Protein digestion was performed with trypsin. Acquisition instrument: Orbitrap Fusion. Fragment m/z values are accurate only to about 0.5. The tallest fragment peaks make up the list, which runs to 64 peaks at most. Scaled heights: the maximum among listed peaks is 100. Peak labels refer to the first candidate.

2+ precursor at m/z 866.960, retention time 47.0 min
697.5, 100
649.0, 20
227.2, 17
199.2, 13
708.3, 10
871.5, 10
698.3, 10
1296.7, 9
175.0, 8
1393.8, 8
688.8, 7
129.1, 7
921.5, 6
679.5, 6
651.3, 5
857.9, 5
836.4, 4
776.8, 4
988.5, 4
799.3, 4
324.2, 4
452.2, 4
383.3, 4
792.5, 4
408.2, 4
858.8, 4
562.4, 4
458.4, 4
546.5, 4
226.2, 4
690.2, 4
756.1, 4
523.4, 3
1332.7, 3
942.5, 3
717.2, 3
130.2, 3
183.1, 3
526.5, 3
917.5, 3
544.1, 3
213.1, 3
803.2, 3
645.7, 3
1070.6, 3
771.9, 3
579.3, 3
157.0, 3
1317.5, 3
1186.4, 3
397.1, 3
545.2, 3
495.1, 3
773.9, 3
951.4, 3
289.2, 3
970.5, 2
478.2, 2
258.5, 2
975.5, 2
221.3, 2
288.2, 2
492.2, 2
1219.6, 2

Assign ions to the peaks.
157.0 -> y1-H2O, 175.0 -> y1, 199.2 -> a2, 227.2 -> b2, 408.2 -> y4-H2O, 649.0 -> y13++, 651.3 -> y7, 697.5 -> y14++, 708.3 -> y8, 871.5 -> y9, 942.5 -> y10, 1070.6 -> y11, 1296.7 -> y13

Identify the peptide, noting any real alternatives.
LIIPPEQAYGPAGGGHR
Reliability: 99%

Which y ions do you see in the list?
y1, y7, y8, y9, y10, y11, y13 and y14.

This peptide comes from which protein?
Peptidyl-prolyl cis-trans isomerase (MSMEI_5515, I7FKY7), residues 88 to 104.

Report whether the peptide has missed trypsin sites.
It has none.

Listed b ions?
b2.